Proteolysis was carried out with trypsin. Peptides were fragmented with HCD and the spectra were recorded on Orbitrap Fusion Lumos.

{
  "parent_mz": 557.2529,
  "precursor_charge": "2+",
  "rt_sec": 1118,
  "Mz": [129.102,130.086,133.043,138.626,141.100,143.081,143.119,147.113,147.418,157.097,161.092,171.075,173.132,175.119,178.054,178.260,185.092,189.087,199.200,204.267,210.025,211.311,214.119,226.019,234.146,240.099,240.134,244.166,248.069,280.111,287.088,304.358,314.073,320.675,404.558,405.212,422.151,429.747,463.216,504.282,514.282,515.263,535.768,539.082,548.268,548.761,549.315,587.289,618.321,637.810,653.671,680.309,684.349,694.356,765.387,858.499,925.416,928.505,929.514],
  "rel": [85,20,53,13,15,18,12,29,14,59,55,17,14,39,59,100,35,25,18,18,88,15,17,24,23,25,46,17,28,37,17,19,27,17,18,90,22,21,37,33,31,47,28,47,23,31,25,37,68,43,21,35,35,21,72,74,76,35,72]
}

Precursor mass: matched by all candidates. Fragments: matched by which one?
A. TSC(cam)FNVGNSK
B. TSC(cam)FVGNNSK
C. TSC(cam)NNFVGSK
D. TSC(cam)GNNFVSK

Answer: A
Count the b and y ions that match: 9 for A, 7 for B, 6 for C and 6 for D.

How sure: 0.99
Peak identities: 129.102 = y1-H2O, 130.086 = y1-NH3, 133.043 = C(cam) immonium, 147.113 = y1, 161.092 = a2, 171.075 = b2-H2O, 189.087 = b2, 234.146 = y2, 405.212 = y4, 422.151 = C(cam)FN internal, 463.216 = y8 2+, 504.282 = y5, 618.321 = y6, 765.387 = y7, 925.416 = y8